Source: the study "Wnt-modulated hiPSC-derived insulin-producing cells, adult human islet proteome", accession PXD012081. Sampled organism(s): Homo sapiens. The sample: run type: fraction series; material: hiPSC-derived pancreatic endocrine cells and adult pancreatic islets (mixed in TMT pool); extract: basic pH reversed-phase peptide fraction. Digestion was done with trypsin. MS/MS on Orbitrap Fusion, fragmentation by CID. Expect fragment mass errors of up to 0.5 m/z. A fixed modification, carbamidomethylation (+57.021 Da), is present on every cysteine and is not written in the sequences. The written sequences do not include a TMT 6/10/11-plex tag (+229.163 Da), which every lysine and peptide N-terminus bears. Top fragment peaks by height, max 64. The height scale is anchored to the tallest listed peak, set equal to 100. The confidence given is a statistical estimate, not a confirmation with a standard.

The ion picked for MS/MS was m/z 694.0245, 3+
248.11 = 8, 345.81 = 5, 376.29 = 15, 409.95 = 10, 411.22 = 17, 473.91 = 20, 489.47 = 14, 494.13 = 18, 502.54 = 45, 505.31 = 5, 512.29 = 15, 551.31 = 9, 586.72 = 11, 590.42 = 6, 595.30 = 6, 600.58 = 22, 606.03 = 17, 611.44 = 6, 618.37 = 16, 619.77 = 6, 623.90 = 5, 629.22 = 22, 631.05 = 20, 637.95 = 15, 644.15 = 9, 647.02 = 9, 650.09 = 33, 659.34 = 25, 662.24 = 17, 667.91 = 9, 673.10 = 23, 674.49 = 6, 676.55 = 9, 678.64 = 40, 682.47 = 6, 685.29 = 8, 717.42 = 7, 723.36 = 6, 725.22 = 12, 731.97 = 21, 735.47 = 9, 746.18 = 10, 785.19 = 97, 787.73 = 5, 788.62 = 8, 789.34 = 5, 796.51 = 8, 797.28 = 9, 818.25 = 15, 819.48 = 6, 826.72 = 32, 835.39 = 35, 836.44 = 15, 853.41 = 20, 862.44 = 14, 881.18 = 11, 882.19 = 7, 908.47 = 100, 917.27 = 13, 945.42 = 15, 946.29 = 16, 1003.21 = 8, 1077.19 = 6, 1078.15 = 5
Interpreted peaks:
248.11: y3
411.22: y4
494.13: b2
512.29: y5
600.58: b9^2
619.77: b10-18^2
629.22: b10^2
678.64: b11^2
725.22: y7
735.47: b12^2
785.19: b13^2
818.25: b5
826.72: b14-18^2
835.39: b14^2
881.18: y9
882.19: y9 isotope
917.27: b15^2
945.42: b16^2
946.29: b6
First choice: YTPVQQGPVGVNVTYGGD (90%)
Modifications: only the fixed ones
Molecular formula: C90[13C]4H143N22[15N]O30
Calculated mass: 2079.0476 Da
Mass error: +2.0 ppm
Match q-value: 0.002
Protein's organism: Homo sapiens
Observed mass: 2079.052 Da
Order taken from the database: Y1-T2, P3-Q5, G7-V9, G17-D18